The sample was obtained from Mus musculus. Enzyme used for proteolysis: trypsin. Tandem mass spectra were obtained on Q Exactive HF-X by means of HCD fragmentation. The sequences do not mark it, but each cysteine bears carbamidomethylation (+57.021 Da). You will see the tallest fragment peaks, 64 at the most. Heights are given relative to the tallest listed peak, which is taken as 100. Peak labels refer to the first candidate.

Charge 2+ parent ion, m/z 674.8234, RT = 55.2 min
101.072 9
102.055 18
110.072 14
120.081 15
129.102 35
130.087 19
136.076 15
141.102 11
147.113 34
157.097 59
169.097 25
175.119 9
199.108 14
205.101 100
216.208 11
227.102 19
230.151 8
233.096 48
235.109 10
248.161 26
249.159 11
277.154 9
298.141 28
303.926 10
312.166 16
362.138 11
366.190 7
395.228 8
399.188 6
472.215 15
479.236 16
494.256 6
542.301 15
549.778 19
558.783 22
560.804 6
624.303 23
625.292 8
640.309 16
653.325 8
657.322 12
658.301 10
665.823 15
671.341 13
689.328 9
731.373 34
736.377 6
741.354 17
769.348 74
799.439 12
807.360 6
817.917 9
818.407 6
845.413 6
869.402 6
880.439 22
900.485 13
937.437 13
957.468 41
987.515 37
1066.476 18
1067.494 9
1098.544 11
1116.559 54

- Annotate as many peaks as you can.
  y_1: 147.113
y_2: 248.161
y_3: 395.228
y_4: 542.301
y_5: 671.341
y_6: 799.439
y_7: 900.485
y_8: 987.515
y_9: 1116.559
y_9(2+): 558.783
y_10(2+): 624.303
b_2: 233.096
b_3: 362.138
b_7: 807.360
y_1-18: 129.102
y_1-17: 130.087
y_2-18: 230.151
y_5-18: 653.325
y_9-18: 1098.544
y_9-18(2+): 549.778
a_2: 205.101
parent-18(2+): 665.823
Imm-E: 102.055
Imm-F: 120.081

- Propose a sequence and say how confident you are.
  {"TMESTKEFFTK": "fairly high"}